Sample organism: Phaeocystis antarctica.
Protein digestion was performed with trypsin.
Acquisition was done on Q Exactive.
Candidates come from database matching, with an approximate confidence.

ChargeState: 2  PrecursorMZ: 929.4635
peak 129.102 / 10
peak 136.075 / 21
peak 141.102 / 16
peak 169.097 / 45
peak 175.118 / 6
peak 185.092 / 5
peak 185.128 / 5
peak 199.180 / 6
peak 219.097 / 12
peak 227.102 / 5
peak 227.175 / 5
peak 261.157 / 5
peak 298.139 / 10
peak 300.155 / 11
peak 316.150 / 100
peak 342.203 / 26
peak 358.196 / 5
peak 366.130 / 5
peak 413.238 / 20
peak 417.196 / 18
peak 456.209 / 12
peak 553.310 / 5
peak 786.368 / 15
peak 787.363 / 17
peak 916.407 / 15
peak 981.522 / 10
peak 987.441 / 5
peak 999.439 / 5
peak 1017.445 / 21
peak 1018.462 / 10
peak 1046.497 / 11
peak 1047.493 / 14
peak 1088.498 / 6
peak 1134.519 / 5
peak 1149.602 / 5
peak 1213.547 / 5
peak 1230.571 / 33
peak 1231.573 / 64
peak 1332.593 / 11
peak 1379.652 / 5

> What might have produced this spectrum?
ILDLAPDKDPAYETPAE
Probability correct: 98%

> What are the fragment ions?
ion	m/z
y3	316.150
b3	342.203
Y immonium	136.075
int. LDLA	413.238
y4	417.196
int. PDKD	456.209
y2	219.097
y12	1332.593
int. DLA	300.155
b9	981.522
y3-18	298.139
a2	199.180
b2	227.175
b11	1149.602

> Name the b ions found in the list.
b2, b3, b9 and b11.